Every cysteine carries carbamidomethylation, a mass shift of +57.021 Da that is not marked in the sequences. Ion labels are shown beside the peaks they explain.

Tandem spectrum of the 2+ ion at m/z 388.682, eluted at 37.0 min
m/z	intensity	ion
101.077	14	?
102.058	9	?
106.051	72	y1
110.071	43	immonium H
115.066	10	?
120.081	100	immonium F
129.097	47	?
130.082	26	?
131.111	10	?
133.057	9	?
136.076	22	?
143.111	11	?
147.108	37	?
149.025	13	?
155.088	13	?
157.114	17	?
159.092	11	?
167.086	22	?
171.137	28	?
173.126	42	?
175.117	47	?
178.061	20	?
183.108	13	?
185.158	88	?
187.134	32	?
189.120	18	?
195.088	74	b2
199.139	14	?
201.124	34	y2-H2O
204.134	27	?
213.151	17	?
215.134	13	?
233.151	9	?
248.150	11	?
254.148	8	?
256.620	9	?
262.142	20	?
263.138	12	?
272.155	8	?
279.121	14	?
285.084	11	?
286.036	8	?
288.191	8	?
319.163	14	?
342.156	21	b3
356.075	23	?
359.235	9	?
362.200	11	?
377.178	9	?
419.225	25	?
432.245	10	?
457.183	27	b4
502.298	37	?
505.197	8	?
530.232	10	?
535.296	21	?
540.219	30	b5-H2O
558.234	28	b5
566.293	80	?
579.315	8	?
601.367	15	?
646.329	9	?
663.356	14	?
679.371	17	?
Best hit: GHFDTLS [95%]
Modifications: none
Chemical formula: C34H49N9O12
Calculated monoisotopic mass: 775.3501 Da
Bonds covered: 5 of 6
From protein: Protein S100-A12 (S100A12, P80511)
Neutral mass: 775.349 Da
Peptide ends: one end was not made by the enzyme
Order taken from the database: G1-H2

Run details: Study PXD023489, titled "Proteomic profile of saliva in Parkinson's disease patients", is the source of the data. The sample is from Homo sapiens. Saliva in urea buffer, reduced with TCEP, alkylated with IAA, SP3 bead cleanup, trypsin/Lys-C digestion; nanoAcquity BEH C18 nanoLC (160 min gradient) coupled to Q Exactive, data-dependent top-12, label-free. Experimental condition: material: saliva. Digest: trypsin. Measurements were performed with Q Exactive as the instrument.